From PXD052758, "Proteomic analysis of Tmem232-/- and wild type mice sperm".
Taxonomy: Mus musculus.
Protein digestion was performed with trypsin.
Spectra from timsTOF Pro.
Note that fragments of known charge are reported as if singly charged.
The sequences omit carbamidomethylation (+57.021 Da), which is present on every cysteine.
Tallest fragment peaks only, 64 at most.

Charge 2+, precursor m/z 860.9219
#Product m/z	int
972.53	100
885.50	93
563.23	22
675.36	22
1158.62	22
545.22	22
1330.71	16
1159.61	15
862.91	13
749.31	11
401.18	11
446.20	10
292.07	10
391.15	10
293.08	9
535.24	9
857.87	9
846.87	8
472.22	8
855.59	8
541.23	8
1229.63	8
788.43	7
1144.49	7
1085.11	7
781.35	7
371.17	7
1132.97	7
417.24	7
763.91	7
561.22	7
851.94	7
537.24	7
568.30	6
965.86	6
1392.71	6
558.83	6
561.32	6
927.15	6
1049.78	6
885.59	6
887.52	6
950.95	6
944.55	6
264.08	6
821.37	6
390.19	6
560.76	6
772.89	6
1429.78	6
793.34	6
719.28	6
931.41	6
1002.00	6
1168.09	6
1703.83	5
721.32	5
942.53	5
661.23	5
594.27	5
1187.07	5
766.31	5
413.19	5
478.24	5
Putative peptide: CMVTAWSPIGGSLWR - 99%
PTMs: only the fixed ones; Mass error: +3.9 ppm; Intensity explained: 54%; Protein match: Prostaglandin F2 receptor negative regulator (Ptgfrn, Q9WV91); Measured neutral mass: 1719.829 Da; Residues the ladder does not order: C1-M2, S12-R15
Marked peaks:
  264.08 a2
  371.17 int. WSP
  391.15 b3
  478.24 y9-NH3++
  535.24 a5
  545.22 b5-H2O
  561.32 y4
  563.23 b5
  675.36 y6
  721.32 a6
  749.31 b6
  788.43 y7
  885.50 y8
  972.53 y9
  1158.62 y10
  1229.63 y11
  1330.71 y12
  1429.78 y13